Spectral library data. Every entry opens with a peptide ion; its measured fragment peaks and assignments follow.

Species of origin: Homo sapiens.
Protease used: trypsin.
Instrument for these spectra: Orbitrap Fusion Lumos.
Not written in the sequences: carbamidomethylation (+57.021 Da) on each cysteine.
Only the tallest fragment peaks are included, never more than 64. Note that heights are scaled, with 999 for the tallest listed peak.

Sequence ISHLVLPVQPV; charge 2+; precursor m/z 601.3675
110.07  126 imm. H
118.09  44 y1
120.08  266
129.10  231
130.09  51
136.08  151
147.11  91
157.13  87
159.09  76
169.13  57
171.11  66
173.13  262 a2
175.12  124
178.22  111
185.16  84
187.11  99
187.14  92
188.11  48
188.88  43
190.40  44
197.13  64 y2-H2O
199.11  67
199.18  46
201.12  122 b2
213.14  64
213.16  66
215.14  999 y2
229.12  67
233.11  142
325.19  131 y3-H2O
326.22  113
338.18  111 b3
342.20  68
354.21  57
375.24  52
380.74  84 b7++
437.25  59 internal SHLV
451.27  160 b4
479.23  49
485.27  88
488.21  123
494.78  203
496.78  56
522.34  52 a5
535.91  48
550.33  317 b5
563.33  82
578.33  54
583.31  93
663.42  385 b6
709.34  183
790.45  208
821.36  49
839.37  55
844.47  60
856.41  284
859.54  83 b8
874.51  68
891.50  196
901.49  66
969.50  108
987.58  78 b9
988.57  184
992.55  87
P(correct): 99%

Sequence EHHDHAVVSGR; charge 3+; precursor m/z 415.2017
115.09  51
120.08  237
129.10  999
130.09  89
136.08  151
143.12  132
147.11  98
158.09  142 y1-NH3
172.11  64
175.12  190 y1
176.08  62
178.21  156
183.15  84
183.53  62
186.12  164
194.09  83
215.11  68 y2-NH3
220.14  75
221.10  165
225.10  74 internal HD-CO
226.12  59
237.15  60
240.13  157
243.14  102
249.10  199 b2-H2O
253.09  194 internal HD
264.11  112
267.11  152 b2
267.62  56
276.73  57
288.16  67
295.19  145
296.62  78
300.18  62
302.14  134 y3-NH3
305.63  352
314.64  71
315.18  89
319.17  397 y3
319.62  355 b5-H2O++
328.63  122 b5++
344.98  322
350.15  92
355.14  184 b6-H2O++
364.15  91 b6++
370.21  146
372.14  113
401.21  152 y4-NH3
418.24  724 y4
489.25  136 y9++
501.18  91 b4-H2O
517.31  511 y5
530.30  76
557.79  66
588.35  382 y6
629.36  404
638.24  185 b5-H2O
692.38  90
709.29  94
P(correct): 99%